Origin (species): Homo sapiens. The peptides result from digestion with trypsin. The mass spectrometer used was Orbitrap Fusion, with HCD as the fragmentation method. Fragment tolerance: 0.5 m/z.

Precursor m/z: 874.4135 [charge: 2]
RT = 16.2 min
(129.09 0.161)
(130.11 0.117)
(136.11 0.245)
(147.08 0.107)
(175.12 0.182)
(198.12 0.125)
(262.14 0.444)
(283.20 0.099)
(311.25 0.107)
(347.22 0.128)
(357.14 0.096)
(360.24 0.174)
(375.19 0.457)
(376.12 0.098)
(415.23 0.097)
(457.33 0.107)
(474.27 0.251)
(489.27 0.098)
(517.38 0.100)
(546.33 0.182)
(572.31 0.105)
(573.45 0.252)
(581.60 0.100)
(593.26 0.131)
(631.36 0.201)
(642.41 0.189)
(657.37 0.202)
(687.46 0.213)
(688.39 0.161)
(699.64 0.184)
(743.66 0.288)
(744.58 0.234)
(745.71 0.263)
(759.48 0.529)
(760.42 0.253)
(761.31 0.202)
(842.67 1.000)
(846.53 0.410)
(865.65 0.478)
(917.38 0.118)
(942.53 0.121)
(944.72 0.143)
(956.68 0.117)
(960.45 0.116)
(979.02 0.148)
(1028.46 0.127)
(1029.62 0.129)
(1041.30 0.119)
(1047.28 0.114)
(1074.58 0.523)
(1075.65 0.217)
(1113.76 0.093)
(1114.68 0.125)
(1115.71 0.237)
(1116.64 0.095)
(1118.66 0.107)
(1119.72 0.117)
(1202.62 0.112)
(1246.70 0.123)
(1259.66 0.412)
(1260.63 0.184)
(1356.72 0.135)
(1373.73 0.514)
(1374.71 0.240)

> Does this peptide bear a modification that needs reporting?
Yes, record oxidation on M1.

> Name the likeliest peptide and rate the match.
M[Oxidation]NINGQWEGEVNGRK, probability 99%

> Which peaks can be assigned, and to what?
y1-18 at 129.09, y1 at 147.08, b2 at 262.14, a3 at 347.22, b3-18 at 357.14, y3 at 360.24, b3 at 375.19, b3 iso1 at 376.12, y4-17 at 457.33, y4 at 474.27, b4 at 489.27, b5 at 546.33, y5 at 573.45, b6-17 at 657.37, y12(2+) at 687.46, y7 at 759.48, y7 iso1 at 760.42, prec-18(2+) at 865.65, b9-18 at 1028.46, y9 at 1074.58, y9 iso1 at 1075.65, y10 at 1202.62, y11 at 1259.66, y11 iso1 at 1260.63, y12-17 at 1356.72, y12 at 1373.73, y12 iso1 at 1374.71

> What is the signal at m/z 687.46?
The ion y12(2+) accounts for m/z 687.46: the last 12 residues (NGQWEGEVNGRK), charge 2+.

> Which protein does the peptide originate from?
Crk-like protein (CRKL, P46109), residues 269 to 283.

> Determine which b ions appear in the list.
b2, b3, b4 and b5.

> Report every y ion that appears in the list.
y1, y3, y4, y5, y7, y9, y10, y11 and y12.